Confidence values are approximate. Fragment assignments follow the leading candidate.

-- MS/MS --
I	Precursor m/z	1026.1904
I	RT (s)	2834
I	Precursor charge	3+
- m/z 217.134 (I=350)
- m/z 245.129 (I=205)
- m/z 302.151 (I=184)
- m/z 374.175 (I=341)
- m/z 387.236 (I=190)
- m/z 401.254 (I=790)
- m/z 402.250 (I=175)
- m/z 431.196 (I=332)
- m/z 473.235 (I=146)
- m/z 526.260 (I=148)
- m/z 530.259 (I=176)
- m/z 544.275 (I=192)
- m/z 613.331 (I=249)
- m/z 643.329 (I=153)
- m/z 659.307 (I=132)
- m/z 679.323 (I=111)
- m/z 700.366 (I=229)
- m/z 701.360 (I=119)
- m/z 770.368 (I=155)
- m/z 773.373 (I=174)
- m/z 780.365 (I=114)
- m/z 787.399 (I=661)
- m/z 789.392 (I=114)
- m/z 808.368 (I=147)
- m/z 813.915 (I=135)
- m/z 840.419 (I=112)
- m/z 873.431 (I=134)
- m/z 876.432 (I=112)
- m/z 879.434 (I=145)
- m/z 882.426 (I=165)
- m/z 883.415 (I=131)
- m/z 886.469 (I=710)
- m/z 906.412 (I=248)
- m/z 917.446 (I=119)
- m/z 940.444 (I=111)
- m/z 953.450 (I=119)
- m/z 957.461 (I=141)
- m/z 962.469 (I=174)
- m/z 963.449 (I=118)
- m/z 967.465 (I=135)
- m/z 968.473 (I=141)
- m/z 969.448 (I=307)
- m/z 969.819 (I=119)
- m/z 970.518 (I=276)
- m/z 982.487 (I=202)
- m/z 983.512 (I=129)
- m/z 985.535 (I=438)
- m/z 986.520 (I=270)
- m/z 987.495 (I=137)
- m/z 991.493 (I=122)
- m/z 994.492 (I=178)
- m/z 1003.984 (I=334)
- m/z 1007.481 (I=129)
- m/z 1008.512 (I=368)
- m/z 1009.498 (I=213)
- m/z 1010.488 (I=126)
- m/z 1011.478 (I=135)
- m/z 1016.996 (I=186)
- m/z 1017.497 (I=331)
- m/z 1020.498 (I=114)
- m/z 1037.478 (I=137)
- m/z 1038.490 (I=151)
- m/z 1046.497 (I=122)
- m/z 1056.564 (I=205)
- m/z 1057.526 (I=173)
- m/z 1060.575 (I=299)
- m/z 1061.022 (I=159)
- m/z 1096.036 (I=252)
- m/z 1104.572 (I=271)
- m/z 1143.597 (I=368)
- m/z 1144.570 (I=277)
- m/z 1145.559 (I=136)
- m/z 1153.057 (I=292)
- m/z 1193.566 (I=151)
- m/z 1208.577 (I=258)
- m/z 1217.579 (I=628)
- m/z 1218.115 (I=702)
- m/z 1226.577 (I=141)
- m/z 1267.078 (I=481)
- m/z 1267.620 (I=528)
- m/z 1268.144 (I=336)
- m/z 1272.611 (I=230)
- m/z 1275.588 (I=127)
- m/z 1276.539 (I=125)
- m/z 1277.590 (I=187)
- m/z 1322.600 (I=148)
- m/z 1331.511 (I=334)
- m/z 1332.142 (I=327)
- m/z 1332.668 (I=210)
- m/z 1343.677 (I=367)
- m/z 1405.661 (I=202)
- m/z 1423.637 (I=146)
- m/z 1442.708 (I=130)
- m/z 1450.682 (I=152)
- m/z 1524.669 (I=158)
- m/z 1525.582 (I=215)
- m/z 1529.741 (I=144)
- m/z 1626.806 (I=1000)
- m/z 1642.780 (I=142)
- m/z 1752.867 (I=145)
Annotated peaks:
mz,ion
401.25,y3
613.33,y5
700.37,y6
787.40,y7
886.47,y8
985.54,y9
1056.56,y10
1143.60,y11
1343.68,y13
1626.81,y16
813.92,y16²⁺
1003.98,y19²⁺
1153.06,y22²⁺
1217.58,y23²⁺
544.28,b5
957.46,b9
1450.68,b13
967.47,b18²⁺
1046.50,b20²⁺
1096.04,b21²⁺
1145.56,b22²⁺
770.37,y7-NH3
873.43,y17-H2O²⁺
1144.57,y22-NH3²⁺
1208.58,y23-H2O²⁺
526.26,b5-H2O
940.44,b9-NH3
1529.74,b14-H2O
1037.48,b20-H2O²⁺
1272.61,b25-NH3²⁺
1442.71,b28-H2O²⁺
1020.50,precursor-NH3³⁺
217.13,int PF-CO
245.13,int PF
302.15,int GPF
473.24,int PFEV
Suggested sequence: IGPFEVENALNEHPSVAESAVVSSPDP[+15.9949]IR 0.70

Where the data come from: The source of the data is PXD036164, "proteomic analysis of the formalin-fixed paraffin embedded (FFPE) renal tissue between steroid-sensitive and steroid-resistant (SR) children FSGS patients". Material from Homo sapiens was analysed. Protein digestion was performed with trypsin. Fragment spectra were generated by HCD and measured on Q Exactive HF.